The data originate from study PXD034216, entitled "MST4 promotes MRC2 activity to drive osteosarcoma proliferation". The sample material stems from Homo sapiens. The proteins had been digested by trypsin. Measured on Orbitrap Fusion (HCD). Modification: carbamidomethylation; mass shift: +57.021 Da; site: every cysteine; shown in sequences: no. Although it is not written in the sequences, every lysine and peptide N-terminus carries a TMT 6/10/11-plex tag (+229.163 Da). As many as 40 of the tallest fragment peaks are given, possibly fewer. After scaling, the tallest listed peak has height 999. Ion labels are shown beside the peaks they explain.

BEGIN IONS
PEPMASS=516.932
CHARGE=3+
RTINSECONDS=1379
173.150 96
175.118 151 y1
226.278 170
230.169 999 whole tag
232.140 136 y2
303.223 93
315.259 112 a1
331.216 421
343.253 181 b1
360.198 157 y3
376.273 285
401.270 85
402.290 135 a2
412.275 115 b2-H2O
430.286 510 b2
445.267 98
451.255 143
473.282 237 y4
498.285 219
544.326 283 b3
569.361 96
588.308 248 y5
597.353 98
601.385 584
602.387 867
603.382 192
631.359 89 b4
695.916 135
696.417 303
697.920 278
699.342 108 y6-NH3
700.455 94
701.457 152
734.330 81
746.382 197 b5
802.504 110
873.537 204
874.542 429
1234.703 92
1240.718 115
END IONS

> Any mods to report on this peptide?
No, none to report.

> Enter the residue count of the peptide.
A total of 12 residues.

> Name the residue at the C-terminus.
R, arginine.

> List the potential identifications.
LSNSDSQDIQGR
Assignment confidence: 0.99

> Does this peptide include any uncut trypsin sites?
None.

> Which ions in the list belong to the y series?
y1, y2, y3, y4 and y5.

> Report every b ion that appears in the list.
b1, b2, b3, b4 and b5.